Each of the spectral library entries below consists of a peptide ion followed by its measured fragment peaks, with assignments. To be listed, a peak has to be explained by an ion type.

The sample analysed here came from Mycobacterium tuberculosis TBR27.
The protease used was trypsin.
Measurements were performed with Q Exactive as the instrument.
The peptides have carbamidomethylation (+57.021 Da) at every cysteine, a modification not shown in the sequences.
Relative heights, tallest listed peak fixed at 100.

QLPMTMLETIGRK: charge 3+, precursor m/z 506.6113
201.1057;57 int. PM-CO
205.1006;14 int. MT-CO
214.1552;100 a2
224.1393;34 b2-H2O
229.1006;37 int. PM
233.0955;18 int. MT
242.1503;16 b2
312.1370;20 int. PMT-H2O
330.1478;43 int. PMT
360.2355;51 y3
426.2295;15 y11+++
461.1901;23 int. PMTM
473.3195;37 y4
524.7964;17 y9++
525.2951;19 y9++ M+1
553.2801;13 b5-H2O
574.3664;86 y5
638.8412;45 y11++
684.3210;15 b6-H2O
703.4109;79 y6
816.4952;52 y7
947.5347;25 y8
1048.5812;56 y9
1179.6174;13 y10
Chance of being right: 99%